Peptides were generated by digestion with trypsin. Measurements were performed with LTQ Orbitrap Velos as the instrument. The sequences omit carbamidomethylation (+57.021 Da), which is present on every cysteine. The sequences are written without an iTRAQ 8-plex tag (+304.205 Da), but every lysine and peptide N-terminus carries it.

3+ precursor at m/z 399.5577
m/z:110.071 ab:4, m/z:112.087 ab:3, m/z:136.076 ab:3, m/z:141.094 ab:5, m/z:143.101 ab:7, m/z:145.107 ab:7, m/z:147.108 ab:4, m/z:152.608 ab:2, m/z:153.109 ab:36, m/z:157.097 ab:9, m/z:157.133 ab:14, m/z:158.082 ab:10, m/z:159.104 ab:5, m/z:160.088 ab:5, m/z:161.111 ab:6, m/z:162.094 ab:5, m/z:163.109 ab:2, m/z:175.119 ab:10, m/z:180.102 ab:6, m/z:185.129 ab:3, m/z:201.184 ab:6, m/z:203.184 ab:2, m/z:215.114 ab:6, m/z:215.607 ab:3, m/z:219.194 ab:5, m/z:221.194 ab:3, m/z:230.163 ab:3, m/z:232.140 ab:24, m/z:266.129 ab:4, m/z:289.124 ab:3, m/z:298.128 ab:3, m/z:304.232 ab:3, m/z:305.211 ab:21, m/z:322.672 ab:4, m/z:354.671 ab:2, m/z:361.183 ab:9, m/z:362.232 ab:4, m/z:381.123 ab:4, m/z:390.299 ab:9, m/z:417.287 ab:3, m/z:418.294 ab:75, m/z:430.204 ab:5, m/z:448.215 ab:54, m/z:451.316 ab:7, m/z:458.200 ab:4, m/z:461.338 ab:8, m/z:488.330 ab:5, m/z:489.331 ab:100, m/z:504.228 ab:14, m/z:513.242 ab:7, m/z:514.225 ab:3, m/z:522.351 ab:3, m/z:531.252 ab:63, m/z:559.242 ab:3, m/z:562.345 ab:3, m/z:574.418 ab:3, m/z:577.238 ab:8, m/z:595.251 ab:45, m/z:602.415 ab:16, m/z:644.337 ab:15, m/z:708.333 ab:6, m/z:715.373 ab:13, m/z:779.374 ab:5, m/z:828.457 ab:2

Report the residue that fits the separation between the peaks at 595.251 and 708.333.
The peaks are 113.082 apart, matching leucine or isoleucine (L/I) with residue mass 113.084.

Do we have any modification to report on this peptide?
Yes, the peptide has oxidation on M4.

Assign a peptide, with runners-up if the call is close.
IAIM[Oxidation]SEGR
Chance of being right: 99%

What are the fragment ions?
175.12 y1 +R, 232.14 y2 +G, 361.18 y3 +E, 448.22 y4 +S, 595.25 y5 +M[Oxidation], 298.13 y5^2+, 708.33 y6 +I, 354.67 y6^2+, 779.37 y7 +A, 418.29 b1 +I, 489.33 b2 +A, 602.42 b3 +I, 215.11 y2-17, 430.20 y4-18, 215.61 y4-18^2+, 531.25 y5-64, 577.24 y5-18, 266.13 y5-64^2+, 289.12 y5-18^2+, 644.34 y6-64, 322.67 y6-64^2+, 715.37 y7-64, 390.30 a1, 461.34 a2, 574.42 a3, 157.13 internal AI-28, 185.13 internal AI, 112.09 immonium R-17, 305.21 intact tag

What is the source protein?
Uncharacterized protein (PTTT1_LOCUS16745, A0A8J9SJL1), residues 10 to 17.

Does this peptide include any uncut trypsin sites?
No, none.

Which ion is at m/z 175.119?
The signal at m/z 175.119 corresponds to y1, namely the last residue (R), charge 1+.